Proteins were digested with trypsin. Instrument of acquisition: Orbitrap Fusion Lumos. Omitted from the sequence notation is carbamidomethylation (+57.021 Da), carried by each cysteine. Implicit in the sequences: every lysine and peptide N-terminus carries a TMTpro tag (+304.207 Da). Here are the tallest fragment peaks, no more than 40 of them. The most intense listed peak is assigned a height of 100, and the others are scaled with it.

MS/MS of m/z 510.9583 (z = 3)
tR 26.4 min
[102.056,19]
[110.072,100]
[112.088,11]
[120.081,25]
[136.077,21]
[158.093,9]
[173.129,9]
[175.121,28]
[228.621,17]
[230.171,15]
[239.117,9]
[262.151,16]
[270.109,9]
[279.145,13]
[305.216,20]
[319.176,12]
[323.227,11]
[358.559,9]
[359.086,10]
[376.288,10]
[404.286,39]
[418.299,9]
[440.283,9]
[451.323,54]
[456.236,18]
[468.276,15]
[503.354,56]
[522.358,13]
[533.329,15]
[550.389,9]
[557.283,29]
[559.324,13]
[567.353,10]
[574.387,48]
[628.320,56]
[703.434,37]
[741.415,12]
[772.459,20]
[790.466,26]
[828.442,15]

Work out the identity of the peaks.
175.121  y1
319.176  y3
456.236  y4
228.621  y4^2
557.283  y5
279.145  y5^2
628.320  y6
741.415  y7
828.442  y8
404.286  b1
503.354  b2
574.387  b3
703.434  b4
790.466  b5
158.093  y1-NH3
772.459  b5-H2O
376.288  a1
239.117  int(TH)
102.056  Imm-E
110.072  Imm-H
112.088  Imm-R-NH3
305.216  intact tag

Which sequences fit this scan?
VVAESLATHSGR 99%

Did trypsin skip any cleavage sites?
Missed cleavages: none.

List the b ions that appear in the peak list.
b1, b2, b3, b4 and b5.

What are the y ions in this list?
y1, y3, y4, y5, y6, y7 and y8.

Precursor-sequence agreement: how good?
The m/z should be 510.9568 in theory, so the error is +2.9 ppm.